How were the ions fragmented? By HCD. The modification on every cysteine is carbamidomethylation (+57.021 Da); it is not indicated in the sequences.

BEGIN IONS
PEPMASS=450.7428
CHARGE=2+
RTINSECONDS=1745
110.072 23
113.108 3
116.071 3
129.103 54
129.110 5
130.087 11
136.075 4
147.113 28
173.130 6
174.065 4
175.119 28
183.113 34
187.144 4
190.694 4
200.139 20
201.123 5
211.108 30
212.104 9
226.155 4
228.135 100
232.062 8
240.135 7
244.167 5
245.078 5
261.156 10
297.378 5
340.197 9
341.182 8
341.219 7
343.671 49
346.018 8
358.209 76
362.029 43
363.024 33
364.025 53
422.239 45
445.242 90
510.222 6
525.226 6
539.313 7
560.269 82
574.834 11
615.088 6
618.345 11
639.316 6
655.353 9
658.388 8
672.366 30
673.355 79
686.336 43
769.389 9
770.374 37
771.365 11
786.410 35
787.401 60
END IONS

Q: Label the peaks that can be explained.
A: 228.14: b2, 445.24: y4, 560.27: y5, 673.36: y6, 358.21: y3, 787.40: y7, 129.10: y1-H2O, 770.37: y7-NH3, 211.11: b2-NH3, 147.11: y1, 200.14: a2, 130.09: y1-NH3, 261.16: y2, 212.10: int PN, 340.20: y3-H2O, 769.39: y7-H2O, 341.18: y3-NH3, 341.22: b3

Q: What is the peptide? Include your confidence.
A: INLN[+0.9840]SPNK
Chance of being right: 99%

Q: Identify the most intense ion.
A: Identity of m/z 228.135: b2 - the first 2 residues (IN), charge 1+.